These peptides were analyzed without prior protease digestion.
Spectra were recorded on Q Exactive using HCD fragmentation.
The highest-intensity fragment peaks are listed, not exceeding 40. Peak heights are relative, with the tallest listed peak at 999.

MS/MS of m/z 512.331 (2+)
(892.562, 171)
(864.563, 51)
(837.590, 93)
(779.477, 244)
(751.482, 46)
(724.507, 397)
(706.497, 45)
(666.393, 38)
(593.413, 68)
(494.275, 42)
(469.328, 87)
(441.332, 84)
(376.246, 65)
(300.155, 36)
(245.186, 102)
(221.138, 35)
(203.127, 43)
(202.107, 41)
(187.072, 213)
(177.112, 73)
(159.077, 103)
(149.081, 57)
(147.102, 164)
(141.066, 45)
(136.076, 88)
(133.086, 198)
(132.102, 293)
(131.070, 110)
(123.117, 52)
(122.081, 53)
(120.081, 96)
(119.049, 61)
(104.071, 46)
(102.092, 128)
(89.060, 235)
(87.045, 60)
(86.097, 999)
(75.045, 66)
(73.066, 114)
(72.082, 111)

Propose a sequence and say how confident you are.
GELPRLLLL
Confidence in the match: very strong, 99%

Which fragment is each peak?
imm L/I 86.097 | y1 132.102 | a2 159.077 | b2 187.072 | y2 245.186 | b3 300.155 | internal PRLLL 593.413 | b6 666.393 | y6 724.507 | a7 751.482 | b7 779.477 | y7 837.590 | a8 864.563 | b8 892.562